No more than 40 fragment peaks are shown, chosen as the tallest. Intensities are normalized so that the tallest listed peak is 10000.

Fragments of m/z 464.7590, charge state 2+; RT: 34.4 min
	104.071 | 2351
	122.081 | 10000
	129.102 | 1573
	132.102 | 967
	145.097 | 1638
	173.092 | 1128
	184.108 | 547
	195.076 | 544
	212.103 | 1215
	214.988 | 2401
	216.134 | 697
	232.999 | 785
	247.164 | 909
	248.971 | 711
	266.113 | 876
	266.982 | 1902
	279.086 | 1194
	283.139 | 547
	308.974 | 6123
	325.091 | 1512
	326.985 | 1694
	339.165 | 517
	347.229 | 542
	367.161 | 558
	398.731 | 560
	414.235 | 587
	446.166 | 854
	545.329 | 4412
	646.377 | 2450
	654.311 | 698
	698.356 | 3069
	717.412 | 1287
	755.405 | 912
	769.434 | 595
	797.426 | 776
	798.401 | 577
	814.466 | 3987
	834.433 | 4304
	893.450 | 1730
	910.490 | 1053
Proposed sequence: NPATPTSKL
Confidence: 99%
Modified residues: none; Molecular formula: C40H69N11O14; Monoisotopic mass: 927.5025 Da; Mass error: +1.0 ppm; Intensity explained: 28%; Backbone bonds with an ion: 6 of 8; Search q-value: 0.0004; Protein: UPF0711 protein C18orf21 (C18orf21, Q32NC0); Taxon: Homo sapiens; Precursor neutral mass: 927.503 Da; Stretches of unproven order: P5-T6, S7-K8
Fragment matches: y1 132.102, a2 184.108, b2-17 195.076, b2 212.103, b3-17 266.113, b3 283.139, y3 347.229, b4-17 367.161, y8-18^2+ 398.731, internal-PTSK 414.235, y5 545.329, y6 646.377, y7 717.412, y8 814.466

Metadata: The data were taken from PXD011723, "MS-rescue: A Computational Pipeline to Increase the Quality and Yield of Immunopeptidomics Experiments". Origin (species): Homo sapiens. Recorded for this sample: strain: Jurkat; material: cells; health: T-cell acute lymphoblastic leukemia; treatment: lysis with sodium deoxycholate; dose: 0.25% (w/v); extract: HLA class I immunoprecipitation (W6/32); fraction: pooled odd fractions. The samples were not digested with a protease. Instrument | Orbitrap Fusion Lumos.